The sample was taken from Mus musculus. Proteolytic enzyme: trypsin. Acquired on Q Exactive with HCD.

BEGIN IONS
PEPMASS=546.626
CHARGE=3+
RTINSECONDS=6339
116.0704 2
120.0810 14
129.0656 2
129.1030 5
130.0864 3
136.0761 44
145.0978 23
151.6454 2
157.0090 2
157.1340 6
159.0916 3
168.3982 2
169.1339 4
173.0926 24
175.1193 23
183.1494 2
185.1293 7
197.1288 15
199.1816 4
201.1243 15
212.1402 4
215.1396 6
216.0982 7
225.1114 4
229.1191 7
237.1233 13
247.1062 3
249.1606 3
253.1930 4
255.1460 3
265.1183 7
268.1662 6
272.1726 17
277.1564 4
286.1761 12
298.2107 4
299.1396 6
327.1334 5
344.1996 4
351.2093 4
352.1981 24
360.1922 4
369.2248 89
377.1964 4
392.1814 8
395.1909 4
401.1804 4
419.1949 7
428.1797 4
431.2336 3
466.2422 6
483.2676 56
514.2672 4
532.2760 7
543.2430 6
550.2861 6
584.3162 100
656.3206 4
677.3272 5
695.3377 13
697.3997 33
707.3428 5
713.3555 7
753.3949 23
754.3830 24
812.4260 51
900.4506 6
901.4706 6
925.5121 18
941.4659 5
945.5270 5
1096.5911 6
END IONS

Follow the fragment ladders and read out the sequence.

Since the precursor at m/z 546.626 has charge 3+, its neutral mass is 1636.856 Da.

The y series goes from the C-terminus, and its starting value is water plus a proton (19.018):
y1 175.1193: +156.1015 = R
y2 272.1726: +97.0533 = P
y3 369.2248: +97.0522 = P
y4 483.2676: +114.0428 = N
y5 584.3162: +101.0486 = T
y6 697.3997: +113.0835 = L/I
y7 812.4260: +115.0263 = D
y8 925.5121: +113.0861 = L/I
Between the last y ion and the whole peptide (MH+): 712.35 = an open gap

Reading the b ions from the N-terminus, with a proton (1.007) as the start:
b2 173.0926: +172.0853 = possibly A + T (order not shown)
b3 286.1761: +113.0835 = L/I
b5 550.2861: +264.1100 = possibly T + Y (order not shown)
b6 713.3555: +163.0694 = Y
b8 941.4659: +228.1104 = possibly D + L/I, or E + V, or M + P (order not shown)

Partial sequence: [172.0853]L[264.1100]YLDLTNPPR. Mass does not tell L from I, so L stands for either.

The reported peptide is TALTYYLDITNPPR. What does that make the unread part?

TA weighs 172.085, for the gap of 172.0853.
TY weighs 264.111, for the gap of 264.1100.
The peptide's calculated mass is 1636.846 Da.

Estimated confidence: 99%
Ions assigned: 136.0761 = Y immonium, 145.0978 = a2, 157.1340 = int(AL-28), 173.0926 = b2, 175.1193 = y1, 185.1293 = int(AL), 197.1288 = int(LT-18), 201.1243 = int(LD-28), 215.1396 = int(LT), 216.0982 = int(TN), 229.1191 = int(LD), 237.1233 = int(TY-28), 247.1062 = int(TY-18), 249.1606 = int(YL-28), 255.1460 = y2-17, 265.1183 = int(TY), 268.1662 = b3-18, 272.1726 = y2, 277.1564 = int(YL), 286.1761 = b3, 299.1396 = int(YY-28), 327.1334 = int(YY), 352.1981 = y3-17, 369.2248 = y3, 392.1814 = int(YLD), 428.1797 = int(TYY), 466.2422 = y4-17, 483.2676 = y4, 532.2760 = b5-18, 550.2861 = b5, 584.3162 = y5, 695.3377 = b6-18, 697.3997 = y6, 713.3555 = b6, 812.4260 = y7, 925.5121 = y8, 941.4659 = b8